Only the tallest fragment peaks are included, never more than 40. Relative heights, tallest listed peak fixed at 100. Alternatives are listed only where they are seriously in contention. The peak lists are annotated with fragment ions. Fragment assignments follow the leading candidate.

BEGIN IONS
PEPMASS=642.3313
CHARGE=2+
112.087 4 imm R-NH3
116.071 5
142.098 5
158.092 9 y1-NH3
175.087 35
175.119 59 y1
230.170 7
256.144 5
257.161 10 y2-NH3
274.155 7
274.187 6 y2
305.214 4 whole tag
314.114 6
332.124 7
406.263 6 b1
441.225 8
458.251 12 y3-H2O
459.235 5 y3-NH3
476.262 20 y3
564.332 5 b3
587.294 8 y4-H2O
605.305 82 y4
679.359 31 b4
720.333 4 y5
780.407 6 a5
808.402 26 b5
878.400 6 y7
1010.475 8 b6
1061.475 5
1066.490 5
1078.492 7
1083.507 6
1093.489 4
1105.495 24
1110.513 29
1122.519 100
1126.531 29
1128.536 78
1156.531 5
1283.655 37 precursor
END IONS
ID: [TMTpro]-TGTDEW[Oxidation]VR - fairly confident
PTMs: a TMTpro tag on the N-terminus and oxidation on W6
Elemental formula: C49[13C]7H87N13[15N]2O19
Precursor mass error: +0.2 ppm
Share of listed intensity explained: 48%
Cleavages seen: 6 of 7
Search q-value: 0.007
Source protein: Titin (TTN, Q8WZ42)
Residues: 14952-14959
Species: Homo sapiens

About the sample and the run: Source organism: Homo sapiens. Protein digestion was performed with trypsin. The instrument used was Q Exactive HF-X. The peak lists were processed by MaxQuant, which moves fragments of known charge to their 1+ m/z.